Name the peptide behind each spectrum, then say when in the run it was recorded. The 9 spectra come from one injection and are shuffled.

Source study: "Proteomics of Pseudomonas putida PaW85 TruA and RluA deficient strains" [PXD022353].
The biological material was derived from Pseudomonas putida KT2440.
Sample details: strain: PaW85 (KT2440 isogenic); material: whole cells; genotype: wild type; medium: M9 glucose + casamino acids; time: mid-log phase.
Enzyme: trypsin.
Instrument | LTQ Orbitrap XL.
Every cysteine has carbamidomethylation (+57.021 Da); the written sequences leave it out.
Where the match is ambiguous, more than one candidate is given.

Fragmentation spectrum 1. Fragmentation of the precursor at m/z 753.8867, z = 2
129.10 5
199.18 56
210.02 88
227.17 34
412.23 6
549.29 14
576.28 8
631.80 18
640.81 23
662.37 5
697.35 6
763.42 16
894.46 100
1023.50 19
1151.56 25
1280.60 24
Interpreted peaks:
ion	m/z
y4	412.23
y5 +H	549.29
y6 +L	662.37
y7 +T	763.42
y8 +M	894.46
y9 +E	1023.50
y11 +GA	1151.56
y11 2+	576.28
y12 +E	1280.60
y12 2+	640.81
y13 2+ +L	697.35
b2 +LL	227.17
y1-H2O	129.10
y12-H2O 2+	631.80
a2	199.18
Putative peptide: LLEGAEMTLHAGHK (near certain)
Retention time: 86.6 min

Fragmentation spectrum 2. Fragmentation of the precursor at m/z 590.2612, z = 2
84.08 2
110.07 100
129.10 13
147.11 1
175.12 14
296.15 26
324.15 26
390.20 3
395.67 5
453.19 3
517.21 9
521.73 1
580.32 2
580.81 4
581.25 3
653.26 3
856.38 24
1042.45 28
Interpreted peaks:
ion	m/z
y1 +K	147.11
y3 +NE	390.20
y7	856.38
y8 +W	1042.45
y8 2+	521.73
b2 +HW	324.15
b3 +E	453.19
b5 +AE	653.26
b6 2+ +H	395.67
b8 2+ +NE	517.21
y1-H2O	129.10
a2	296.15
imm(K-NH3)	84.08
imm(H)	110.07
Putative peptide: HWEAEHNEK (near certain)
Retention time: 29.2 min

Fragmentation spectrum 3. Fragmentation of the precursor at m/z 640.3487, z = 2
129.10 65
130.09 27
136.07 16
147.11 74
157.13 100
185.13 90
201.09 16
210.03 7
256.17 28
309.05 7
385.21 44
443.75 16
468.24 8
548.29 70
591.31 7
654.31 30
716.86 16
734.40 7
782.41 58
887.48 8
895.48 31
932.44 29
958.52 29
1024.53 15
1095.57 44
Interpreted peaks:
ion	m/z
y1 +K	147.11
y4 +GTY	468.24
y6 +AD	654.31
y7 +K	782.41
y8 +I	895.48
y9 +E	1024.53
y10 +A	1095.57
y10 2+	548.29
b2 +AL	185.13
b3 +A	256.17
b4 +E	385.21
y1-H2O	129.10
y1-NH3	130.09
a2	157.13
int AE	201.09
imm(Y)	136.07
Putative peptide: ALAEIKADGTYK (near certain)
Retention time: 69.8 min

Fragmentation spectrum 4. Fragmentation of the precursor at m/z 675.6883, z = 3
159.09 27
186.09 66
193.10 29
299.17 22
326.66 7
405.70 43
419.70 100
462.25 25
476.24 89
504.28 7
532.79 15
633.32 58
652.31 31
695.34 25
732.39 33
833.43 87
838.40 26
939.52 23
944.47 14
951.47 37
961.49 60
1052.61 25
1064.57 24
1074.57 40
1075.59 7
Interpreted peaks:
ion	m/z
y4	504.28
y5 +E	633.32
y6 +V	732.39
y7 +T	833.43
y8 +Q	961.49
y9 +L	1074.57
b5	652.31
b5 2+	326.66
b6 +W	838.40
b6 2+	419.70
b7 +L	951.47
b7 2+	476.24
b8 +L	1064.57
b8 2+	532.79
y8-NH3	944.47
imm(W)	159.09
Putative peptide: TRHEQWLLQTVEELSR (near certain)
Retention time: 194.3 min

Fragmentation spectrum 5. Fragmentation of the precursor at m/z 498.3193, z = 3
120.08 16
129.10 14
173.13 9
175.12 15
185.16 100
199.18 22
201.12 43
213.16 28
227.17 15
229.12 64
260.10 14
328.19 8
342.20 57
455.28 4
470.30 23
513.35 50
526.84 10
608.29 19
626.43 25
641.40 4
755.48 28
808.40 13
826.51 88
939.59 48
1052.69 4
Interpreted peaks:
ion	m/z
y1 +R	175.12
y4 +PLK	513.35
y5 +L	626.43
y6 +E	755.48
y7 +A	826.51
y8 +L	939.59
y8 2+	470.30
y9 +L	1052.69
y9 2+	526.84
b2 +VL	213.16
b3 +D	328.19
a2	185.16
int LL-CO	199.18
int LD-CO	201.12
int LL	227.17
int LD	229.12
int LDL	342.20
int LDLL	455.28
Putative peptide: VLDLLLAELPLKR (near certain)
Retention time: 212.3 min

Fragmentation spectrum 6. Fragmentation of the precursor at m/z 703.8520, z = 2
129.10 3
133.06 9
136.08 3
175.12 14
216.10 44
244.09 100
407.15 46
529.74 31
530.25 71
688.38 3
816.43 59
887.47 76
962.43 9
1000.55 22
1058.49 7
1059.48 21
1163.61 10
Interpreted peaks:
ion	m/z
y1 +R	175.12
y6	688.38
y8 +GA	816.43
y9 +A	887.47
y10 +L	1000.55
y11 +Y	1163.61
b2 +DQ	244.09
b3 +Y	407.15
a2	216.10
imm(Y)	136.08
Putative peptide: DQYLAGANTQVAR (near certain)
Retention time: 79.8 min

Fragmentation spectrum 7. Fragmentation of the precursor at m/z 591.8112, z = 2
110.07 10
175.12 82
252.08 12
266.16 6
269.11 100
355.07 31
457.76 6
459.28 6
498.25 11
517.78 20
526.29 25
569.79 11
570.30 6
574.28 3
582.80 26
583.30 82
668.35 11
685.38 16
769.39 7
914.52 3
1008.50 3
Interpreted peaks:
ion	m/z
y1 +R	175.12
y3 +QR	459.28
y5 +PE	685.38
y7 +KT	914.52
y7 2+	457.76
y8 2+ +H	526.29
b2 +MH	269.11
b4 +KT	498.25
b8	1008.50
y4-H2O	570.30
y5-NH3	668.35
y6-NH3	769.39
y8-NH3 2+	517.78
precursor-H2O 2+	582.80
precursor-NH3 2+	583.30
int HK	266.16
imm(H)	110.07
Putative peptide: MHKTPEQRR (near certain)
Retention time: 21.9 min

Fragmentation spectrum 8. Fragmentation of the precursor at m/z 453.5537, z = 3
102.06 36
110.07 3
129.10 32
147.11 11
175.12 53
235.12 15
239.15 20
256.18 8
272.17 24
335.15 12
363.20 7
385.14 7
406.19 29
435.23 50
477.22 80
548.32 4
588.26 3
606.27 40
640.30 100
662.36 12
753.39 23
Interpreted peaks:
ion	m/z
y1 +R	175.12
y2 +C	335.15
y3 +A	406.19
y4 +A	477.22
y5 +E	606.27
b2 +VR	256.18
b6	640.30
b7 +L	753.39
y5-H2O	588.26
b2-NH3	239.15
int PGDD	385.14
imm(E)	102.06
Putative peptide: VRPGDDLEAACR (near certain)
Retention time: 56.6 min

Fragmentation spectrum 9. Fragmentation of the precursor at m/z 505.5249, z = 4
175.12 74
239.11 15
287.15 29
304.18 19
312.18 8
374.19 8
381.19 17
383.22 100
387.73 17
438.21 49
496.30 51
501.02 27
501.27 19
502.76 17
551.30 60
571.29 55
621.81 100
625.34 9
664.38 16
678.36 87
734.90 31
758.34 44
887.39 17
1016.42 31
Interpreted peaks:
ion	m/z
y1 +R	175.12
y6 2+	387.73
y8 2+ +DD	502.76
y9 2+ +H	571.29
y9 3+	381.19
y10 2+ +T	621.81
y11 2+ +L	678.36
y12 2+ +L	734.90
b2 +HT	239.11
b4 +AQ	438.21
b5 +I	551.30
b6 +L	664.38
precursor-H2O 4+	501.02
precursor-NH3 4+	501.27
Putative peptide: HTAQILLTHDDLSDRKR (near certain)
Retention time: 65.2 min